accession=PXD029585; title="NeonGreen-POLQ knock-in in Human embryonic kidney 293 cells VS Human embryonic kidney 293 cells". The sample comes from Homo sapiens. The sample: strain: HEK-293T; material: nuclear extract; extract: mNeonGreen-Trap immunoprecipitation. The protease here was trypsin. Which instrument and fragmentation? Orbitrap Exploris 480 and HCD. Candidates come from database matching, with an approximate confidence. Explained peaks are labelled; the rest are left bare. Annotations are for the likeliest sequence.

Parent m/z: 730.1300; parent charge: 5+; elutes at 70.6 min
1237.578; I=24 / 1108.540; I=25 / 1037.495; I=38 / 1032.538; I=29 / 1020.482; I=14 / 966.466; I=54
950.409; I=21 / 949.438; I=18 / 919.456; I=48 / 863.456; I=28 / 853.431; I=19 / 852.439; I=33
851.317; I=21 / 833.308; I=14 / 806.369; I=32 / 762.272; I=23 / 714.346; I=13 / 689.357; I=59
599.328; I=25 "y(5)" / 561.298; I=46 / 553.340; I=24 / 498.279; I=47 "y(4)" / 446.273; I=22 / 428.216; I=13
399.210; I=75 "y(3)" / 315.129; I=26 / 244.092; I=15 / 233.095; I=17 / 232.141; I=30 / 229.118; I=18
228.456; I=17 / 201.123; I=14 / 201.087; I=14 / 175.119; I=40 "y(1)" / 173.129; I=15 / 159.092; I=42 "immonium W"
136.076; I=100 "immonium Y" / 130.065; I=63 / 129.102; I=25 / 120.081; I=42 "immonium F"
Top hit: EGNELYHCVIYLAPGDYHCFHSPTDWTVSHR
Probability: 0.60
Runners-up: another sequence or form, 0.40
Likely interfering peptide: AENLLLDADMNIK [z=2] - 201.087 -> b(2) | 315.129 -> b(3) | 428.216 -> b(4) | 806.369 -> y(7) | 919.456 -> y(8) | 1032.538 -> y(9)